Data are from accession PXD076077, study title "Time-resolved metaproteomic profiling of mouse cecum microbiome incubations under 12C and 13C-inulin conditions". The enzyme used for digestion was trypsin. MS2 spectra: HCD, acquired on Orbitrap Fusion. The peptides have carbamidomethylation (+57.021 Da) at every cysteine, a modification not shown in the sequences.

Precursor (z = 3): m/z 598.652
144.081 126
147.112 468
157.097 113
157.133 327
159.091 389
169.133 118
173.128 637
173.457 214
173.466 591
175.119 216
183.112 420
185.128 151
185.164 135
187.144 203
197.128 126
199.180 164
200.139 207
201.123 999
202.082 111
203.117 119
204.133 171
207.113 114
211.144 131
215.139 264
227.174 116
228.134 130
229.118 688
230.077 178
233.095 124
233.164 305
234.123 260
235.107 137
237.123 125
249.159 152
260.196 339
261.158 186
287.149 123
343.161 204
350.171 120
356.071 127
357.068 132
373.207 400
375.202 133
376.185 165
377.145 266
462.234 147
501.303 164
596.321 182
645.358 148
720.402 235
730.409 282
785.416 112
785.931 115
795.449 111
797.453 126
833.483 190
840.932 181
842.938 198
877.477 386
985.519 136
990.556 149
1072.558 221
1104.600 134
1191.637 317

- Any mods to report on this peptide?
  No reportable modification.

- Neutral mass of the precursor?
  Computed: 1792.934 Da. Method: (m/z − 1.00728) × 3.

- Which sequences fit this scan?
  - IDNFLSNLFTQKPEK | confident, 99%

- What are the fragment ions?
  147.112 is y1, 201.123 is a2, 229.118 is b2, 343.161 is b3, 373.207 is y3, 375.202 is internal-NFL, 377.145 is internal-DNF, 462.234 is internal-NFLS, 501.303 is y4, 596.321 is y10 2+, 730.409 is y6, 840.932 is y14 2+, 877.477 is y7, 990.556 is y8, 1104.600 is y9, 1191.637 is y10

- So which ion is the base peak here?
  m/z 201.123 is assigned as a2, that is, the first 2 residues (ID), charge 1+, minus CO.

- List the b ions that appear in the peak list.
  b2 and b3.

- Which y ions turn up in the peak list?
  y1, y3, y4, y6, y7, y8, y9, y10 and y14.

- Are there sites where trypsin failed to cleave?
  Zero missed sites.